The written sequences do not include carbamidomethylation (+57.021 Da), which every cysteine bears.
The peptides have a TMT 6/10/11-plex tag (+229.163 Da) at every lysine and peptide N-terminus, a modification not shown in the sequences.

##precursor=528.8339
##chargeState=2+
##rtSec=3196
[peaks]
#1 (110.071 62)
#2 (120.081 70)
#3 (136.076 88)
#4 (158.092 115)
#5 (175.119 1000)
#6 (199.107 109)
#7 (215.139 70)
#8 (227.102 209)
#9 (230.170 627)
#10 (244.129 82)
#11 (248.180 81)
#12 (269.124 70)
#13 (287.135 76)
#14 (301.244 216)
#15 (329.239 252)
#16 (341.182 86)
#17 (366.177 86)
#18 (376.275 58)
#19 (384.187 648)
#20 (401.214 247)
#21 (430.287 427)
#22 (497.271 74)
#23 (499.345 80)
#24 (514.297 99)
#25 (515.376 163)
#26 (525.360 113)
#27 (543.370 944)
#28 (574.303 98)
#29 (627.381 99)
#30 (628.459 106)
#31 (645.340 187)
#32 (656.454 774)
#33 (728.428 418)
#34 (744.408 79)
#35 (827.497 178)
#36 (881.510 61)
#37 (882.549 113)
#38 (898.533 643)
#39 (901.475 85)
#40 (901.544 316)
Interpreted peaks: 175.119 y_1+, 401.214 y_3+, 514.297 y_4+, 627.381 y_5+, 728.428 y_6+, 329.239 b_1+, 430.287 b_2+, 543.370 b_3+, 656.454 b_4+, 882.549 b_6+, 158.092 y_1-NH3+, 287.135 y_2-NH3+, 384.187 y_3-NH3+, 497.271 y_4-NH3+, 525.360 b_3-H2O+, 301.244 a_1+, 515.376 a_3+, 628.459 a_4+, 199.107 int PE-CO, 215.139 int TL, 227.102 int PE, 230.170 tag ion
Peptide call: VTLLPER (confidence 0.95)
PTMs: only the fixed ones
Elemental formula: C45[13C]4H86N11[15N]O13
Theoretical neutral mass: 1055.6542 Da
Mass error: -0.9 ppm
Backbone bonds with an ion: 5 of 6
From protein: Protein Niban 1 (Niban1, Q3UW53)
Species: Mus musculus

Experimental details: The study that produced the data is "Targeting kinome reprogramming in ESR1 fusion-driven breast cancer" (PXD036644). Species listed for the study: Homo sapiens and Mus musculus. The sample: material: patient-derived xenograft tumor; clinical group: ER-positive breast cancer; fraction: 05. The peptides result from digestion with trypsin. Instrument = LTQ Orbitrap; fragmentation = HCD.